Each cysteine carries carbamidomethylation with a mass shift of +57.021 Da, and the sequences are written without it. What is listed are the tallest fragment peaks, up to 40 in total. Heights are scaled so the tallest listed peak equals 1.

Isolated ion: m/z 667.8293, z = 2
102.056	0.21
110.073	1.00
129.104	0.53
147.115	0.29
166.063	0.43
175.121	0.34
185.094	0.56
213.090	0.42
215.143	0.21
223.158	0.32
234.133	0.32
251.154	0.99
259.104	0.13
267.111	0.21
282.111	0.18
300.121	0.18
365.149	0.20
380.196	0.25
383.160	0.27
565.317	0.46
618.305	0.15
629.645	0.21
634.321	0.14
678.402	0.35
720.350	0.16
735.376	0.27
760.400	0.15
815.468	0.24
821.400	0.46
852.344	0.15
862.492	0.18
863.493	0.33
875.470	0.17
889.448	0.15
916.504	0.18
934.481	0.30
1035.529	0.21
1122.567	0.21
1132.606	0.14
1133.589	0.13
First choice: DPSTLTEEEVSK, confident
Chemical formula: C55H91N13O25; Matched intensity: 34%; Bond coverage: 6 of 11; Protein's organism: Homo sapiens; Peptide ends: one end was not made by the enzyme; Order not shown by the fragments: D1-P2, E7-S11
Assigned peaks: 102.056 immonium E | 129.104 y1-H2O | 147.115 y1 | 185.094 a2 | 213.090 b2 | 282.111 b3-H2O | 300.121 b3 | 383.160 b4-H2O | 720.350 y6 | 821.400 y7 | 934.481 y8 | 1035.529 y9 | 1122.567 y10

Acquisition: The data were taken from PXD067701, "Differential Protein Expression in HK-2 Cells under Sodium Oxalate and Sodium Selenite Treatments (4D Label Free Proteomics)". In terms of species, the sample is from Homo sapiens. The enzyme used for digestion was trypsin. Mass spectrometer: Q Exactive. Fragmentation method: HCD.